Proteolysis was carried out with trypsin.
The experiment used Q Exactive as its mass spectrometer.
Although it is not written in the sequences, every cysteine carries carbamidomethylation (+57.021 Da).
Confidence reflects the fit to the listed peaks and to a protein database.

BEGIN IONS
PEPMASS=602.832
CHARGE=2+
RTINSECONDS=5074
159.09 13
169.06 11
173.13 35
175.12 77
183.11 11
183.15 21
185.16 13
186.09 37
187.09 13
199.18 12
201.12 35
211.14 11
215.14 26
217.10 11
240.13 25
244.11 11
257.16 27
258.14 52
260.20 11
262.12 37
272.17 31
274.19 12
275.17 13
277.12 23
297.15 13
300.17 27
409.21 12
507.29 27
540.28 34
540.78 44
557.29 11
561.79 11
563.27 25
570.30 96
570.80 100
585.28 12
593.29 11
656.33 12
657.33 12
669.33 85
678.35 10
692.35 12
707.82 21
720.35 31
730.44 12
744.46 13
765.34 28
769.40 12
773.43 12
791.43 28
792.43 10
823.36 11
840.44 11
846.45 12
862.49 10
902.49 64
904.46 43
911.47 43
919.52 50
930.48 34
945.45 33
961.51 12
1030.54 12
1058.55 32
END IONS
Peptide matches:
- GDLGIEIPIQK, carrying a sodium ion in place of a proton (+21.982 Da) at an undetermined site, 0.70
Neutral mass: 1203.649 Da
Marked peaks: y2-18 at 257.16, a3 at 258.14, y2 at 275.17, a7 at 692.35, b7 at 720.35, y7 at 862.49, y8-17 at 902.49, y8 at 919.52, b9 at 930.48, b10 at 1058.55